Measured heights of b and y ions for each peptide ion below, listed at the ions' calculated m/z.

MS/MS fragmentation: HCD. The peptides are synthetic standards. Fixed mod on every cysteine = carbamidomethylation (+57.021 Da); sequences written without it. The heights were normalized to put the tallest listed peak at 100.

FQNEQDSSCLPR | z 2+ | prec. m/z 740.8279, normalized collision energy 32
175.119; 9 = y1
272.172; 56 = y2
276.134; 60 = b2
385.256; 11 = y3
390.177; 12 = b3
481.722; 1 = y8^2
519.220; 8 = b4
545.286; 11 = y4
603.264; 1 = y10^2
632.318; 21 = y5
647.278; 1 = b5
719.350; 48 = y6
762.305; 1 = b6
834.377; 55 = y7
962.436; 49 = y8
1091.479; 33 = y9
1205.521; 100 = y10
1333.580; 1 = y11

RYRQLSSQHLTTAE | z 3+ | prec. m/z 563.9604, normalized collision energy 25
148.060; 66 = y1
219.098; 52 = y2
238.640; 3 = b3^2
320.145; 30 = y3
421.193; 25 = y4
446.243; 2 = b7^2
510.273; 15 = b8^2
534.277; 7 = y5
578.802; 89 = b9^2
635.344; 100 = b10^2
671.336; 3 = y6
685.868; 79 = b11^2
736.392; 40 = b12^2
771.910; 49 = b13^2

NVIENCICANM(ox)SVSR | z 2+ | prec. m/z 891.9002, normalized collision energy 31
175.119; 19 = y1
214.119; 100 = b2
262.151; 38 = y2
327.203; 52 = b3
361.219; 8 = y3
448.251; 15 = y4
456.245; 17 = b4
595.287; 19 = y5
709.330; 23 = y6
780.367; 40 = y7
940.398; 86 = y8
1053.482; 33 = y9
1213.512; 26 = y10
1327.555; 42 = y11
1456.598; 48 = y12
1569.682; 10 = y13

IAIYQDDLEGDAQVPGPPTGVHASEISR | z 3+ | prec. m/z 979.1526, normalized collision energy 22
175.119; 1 = y1
185.128; 10 = b2
262.151; 1 = y2
298.213; 10 = b3
375.235; 1 = y3
461.276; 3 = b4
504.278; 1 = y4
589.334; 3 = b5
591.310; 1 = y5
625.828; 9 = y12^2
654.339; 3 = y13^2
662.347; 1 = y6
702.865; 100 = y14^2
704.361; 4 = b6
752.399; 11 = y15^2
799.406; 1 = y7
816.429; 2 = y16^2
819.388; 2 = b7
851.947; 4 = y17^2
909.461; 2 = y18^2
932.472; 2 = b8
937.971; 11 = y19^2
955.496; 1 = y9
1002.493; 6 = y20^2
1059.035; 3 = y21^2
1061.515; 4 = b9
1116.548; 4 = y22^2
1174.062; 8 = y23^2
1233.563; 2 = b11
1238.091; 7 = y24^2
1250.649; 1 = y12
1304.600; 2 = b12
1319.623; 12 = y25^2
1404.723; 9 = y14
1411.683; 1 = y27^2
1432.659; 3 = b13
1531.728; 7 = b14

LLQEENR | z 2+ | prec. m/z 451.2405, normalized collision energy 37
175.119; 28 = y1
227.175; 12 = b2
289.162; 41 = y2
338.156; 2 = y5^2
418.204; 27 = y3
547.247; 52 = y4
675.306; 100 = y5
788.390; 33 = y6

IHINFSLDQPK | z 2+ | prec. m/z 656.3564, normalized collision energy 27
147.113; 1 = y1
244.166; 22 = y2
251.150; 100 = b2
364.234; 34 = b3
372.224; 8 = y3
417.721; 1 = y7^2
470.748; 1 = b8^2
478.277; 7 = b4
487.251; 5 = y4
599.814; 93 = y10^2
625.346; 6 = b5
687.367; 12 = y6
712.378; 2 = b6
825.462; 2 = b7
834.436; 11 = y7
940.489; 7 = b8
948.479; 53 = y8
1061.563; 91 = y9
1068.547; 9 = b9
1198.621; 1 = y10

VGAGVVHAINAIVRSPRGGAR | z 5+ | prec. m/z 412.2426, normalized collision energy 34
157.097; 10 = b2
175.119; 9 = y1
228.134; 7 = b3
285.156; 12 = b4
303.178; 1 = y3
307.180; 2 = y6^2
350.696; 2 = y7^2
360.199; 4 = y4
380.563; 1 = y11^3
384.224; 2 = b5
418.578; 4 = y12^3
428.747; 1 = y8^2
456.272; 18 = y13^3
478.281; 1 = y9^2
479.951; 76 = y14^3
482.284; 1 = b15^3
516.300; 2 = y5
525.638; 100 = y15^3
534.823; 2 = y10^2
558.661; 43 = y16^3
570.341; 3 = y11^2
591.683; 4 = y17^3
604.683; 1 = b19^3
610.690; 15 = y18^3
613.353; 1 = y6
620.352; 1 = b7
627.363; 9 = y12^2
628.362; 2 = b20^3
634.370; 1 = y19^3
683.905; 11 = y13^2
700.385; 1 = y7
719.423; 17 = y14^2
787.953; 3 = y15^2
837.487; 1 = y16^2

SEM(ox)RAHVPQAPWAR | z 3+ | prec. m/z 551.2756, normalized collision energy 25
175.119; 3 = y1
217.082; 1 = b2
246.156; 1 = y2
265.148; 2 = y4^2
364.661; 30 = b6^2
413.222; 100 = y7^2
414.195; 35 = b7^2
432.235; 1 = y3
462.721; 1 = b8^2
462.756; 7 = y8^2
526.751; 7 = b9^2
529.288; 15 = y4
531.286; 1 = y9^2
562.269; 7 = b10^2
591.255; 1 = b5
600.325; 13 = y5
644.855; 1 = y11^2
728.314; 16 = b6
728.384; 5 = y6
739.354; 1 = b13^2
825.437; 46 = y7
827.383; 37 = b7
924.505; 1 = y8
1123.531; 1 = b10

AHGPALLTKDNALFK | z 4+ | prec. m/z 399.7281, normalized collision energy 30
147.113; 33 = y1
204.136; 1 = y3^2
209.103; 43 = b2
217.611; 1 = b5^2
266.125; 17 = b3
274.153; 1 = b6^2
294.181; 43 = y2
363.178; 7 = b4
407.265; 11 = y3
418.237; 29 = y7^2
434.215; 100 = b5
468.761; 64 = y8^2
478.302; 5 = y4
525.303; 29 = y9^2
547.299; 54 = b6
559.801; 2 = b11^2
581.845; 3 = y10^2
592.345; 13 = y5
660.383; 1 = b7
707.372; 62 = y6
835.467; 23 = y7
936.515; 17 = y8

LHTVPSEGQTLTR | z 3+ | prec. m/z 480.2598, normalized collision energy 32
175.119; 22 = y1
195.129; 1 = y3^2
245.653; 3 = y4^2
251.150; 42 = b2
274.663; 4 = b5^2
276.167; 33 = y2
309.682; 2 = y5^2
318.179; 1 = b6^2
352.198; 27 = b3
382.701; 2 = b7^2
389.251; 43 = y3
402.714; 2 = y7^2
411.211; 2 = b8^2
451.266; 46 = b4
490.298; 100 = y4
494.757; 4 = y9^2
548.319; 3 = b5
618.357; 26 = y5
635.351; 11 = b6
675.378; 46 = y6
764.394; 8 = b7
804.421; 10 = y7
821.415; 4 = b8
891.453; 4 = y8
949.474; 2 = b9
988.506; 1 = y9
1050.521; 1 = b10